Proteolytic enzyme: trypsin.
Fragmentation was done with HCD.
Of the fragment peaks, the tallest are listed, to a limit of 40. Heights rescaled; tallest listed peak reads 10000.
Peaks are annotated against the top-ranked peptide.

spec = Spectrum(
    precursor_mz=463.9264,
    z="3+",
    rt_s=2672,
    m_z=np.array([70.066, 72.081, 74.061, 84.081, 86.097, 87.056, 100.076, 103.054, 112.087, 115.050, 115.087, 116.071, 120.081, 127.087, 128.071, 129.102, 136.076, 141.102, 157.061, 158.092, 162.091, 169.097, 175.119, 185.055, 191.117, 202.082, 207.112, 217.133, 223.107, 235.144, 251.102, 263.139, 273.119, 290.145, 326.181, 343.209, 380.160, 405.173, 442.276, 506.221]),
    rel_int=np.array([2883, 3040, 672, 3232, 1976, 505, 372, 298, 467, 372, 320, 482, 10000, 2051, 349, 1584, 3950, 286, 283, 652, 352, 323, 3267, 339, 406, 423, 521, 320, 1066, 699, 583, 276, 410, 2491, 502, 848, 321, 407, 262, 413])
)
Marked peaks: y1+ +R at 175.119 | y3+ +PA at 343.209 | y4+ +V at 442.276 | b2+ +SN at 202.082 | y1-NH3+ at 158.092 | y3-NH3+ at 326.181 | b2-NH3+ at 185.055 | int. PA-CO at 141.102 | int. PA at 169.097 | P immonium at 70.066 | V immonium at 72.081 | K-NH3 immonium at 84.081 | L/I immonium at 86.097 | N immonium at 87.056 | R-NH3 immonium at 112.087 | F immonium at 120.081
Proposed sequence: SNNPFKFLVPAR (confidence 90%)
Formula: C65H100N18O16
Calculated mass: 1388.7565 Da
Precursor error: +0.6 ppm
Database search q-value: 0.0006
Order not shown by the fragments: S1-N2, N3-L8, P10-A11